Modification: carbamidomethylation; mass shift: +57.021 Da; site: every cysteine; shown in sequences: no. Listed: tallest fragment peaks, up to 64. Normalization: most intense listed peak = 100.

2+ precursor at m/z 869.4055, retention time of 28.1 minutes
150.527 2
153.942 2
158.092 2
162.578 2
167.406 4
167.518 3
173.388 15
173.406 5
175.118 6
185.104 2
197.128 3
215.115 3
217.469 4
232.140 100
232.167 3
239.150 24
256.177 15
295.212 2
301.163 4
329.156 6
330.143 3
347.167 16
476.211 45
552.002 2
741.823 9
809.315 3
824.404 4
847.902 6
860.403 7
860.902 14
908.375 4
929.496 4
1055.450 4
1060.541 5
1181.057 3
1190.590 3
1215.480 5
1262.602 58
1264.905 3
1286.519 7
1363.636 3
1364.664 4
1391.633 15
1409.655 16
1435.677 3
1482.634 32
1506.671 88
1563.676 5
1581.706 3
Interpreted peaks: 158.09 [y1-NH3], 175.12 [y1], 197.13 [int. PV], 215.12 [y2-NH3], 232.14 [y2], 239.15 [b2-NH3], 256.18 [b2], 329.16 [y3-H2O], 330.14 [y3-NH3], 347.17 [y3], 476.21 [y4], 741.82 [y13++], 809.32 [y7], 860.40 [precursor-H2O++], 860.90 [precursor-NH3++], 908.38 [y8], 929.50 [b8], 1055.45 [y9], 1060.54 [b9], 1215.48 [y10], 1262.60 [b11], 1286.52 [y11], 1391.63 [b12], 1482.63 [y13], 1506.67 [b13], 1563.68 [b14]
Best candidate: VRPVACFVMSDEN(deam)GR
Est. probability: 99%
Chemical formula: C72H116N22O24S2; Monoisotopic mass: 1736.7974 Da; Mass error: -0.6 ppm; Bonds covered: 11 of 14; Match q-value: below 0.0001; Source protein: Inorganic pyrophosphatase (ppa, A0A0D8FST2); Protein's organism: Ferrimicrobium acidiphilum; Order not shown by the fragments: V1-R2, P3-V4, S10-D11

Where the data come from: The material is from Ferrimicrobium acidiphilum DSM 19497. Recorded for this sample: run type: fraction series; strain: DSM 19497; material: cells; fraction: basic reverse phase fraction 09. Cleavage enzyme: trypsin. Recorded with HCD fragmentation (instrument: Orbitrap Fusion).